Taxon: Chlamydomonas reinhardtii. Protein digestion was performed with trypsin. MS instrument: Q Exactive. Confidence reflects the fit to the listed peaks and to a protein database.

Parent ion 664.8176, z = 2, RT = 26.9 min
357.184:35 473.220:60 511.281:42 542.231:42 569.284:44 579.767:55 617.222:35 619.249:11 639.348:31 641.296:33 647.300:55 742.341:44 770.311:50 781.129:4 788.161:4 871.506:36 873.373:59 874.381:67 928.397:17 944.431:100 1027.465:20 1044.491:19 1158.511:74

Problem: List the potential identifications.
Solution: GLDVAMTVHDDR
Match probability: 0.99

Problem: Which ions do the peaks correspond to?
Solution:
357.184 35 ?
473.220 60 ?
511.281 42 ?
542.231 42 y4
569.284 44 b6-H2O
579.767 55 y10^2
617.222 35 ?
619.249 11 ?
639.348 31 ?
641.296 33 y5
647.300 55 ?
742.341 44 y6
770.311 50 ?
781.129 4 ?
788.161 4 ?
871.506 36 ?
873.373 59 y7
874.381 67 ?
928.397 17 ?
944.431 100 y8
1027.465 20 ?
1044.491 19 ?
1158.511 74 y10

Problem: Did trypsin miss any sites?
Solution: No, none.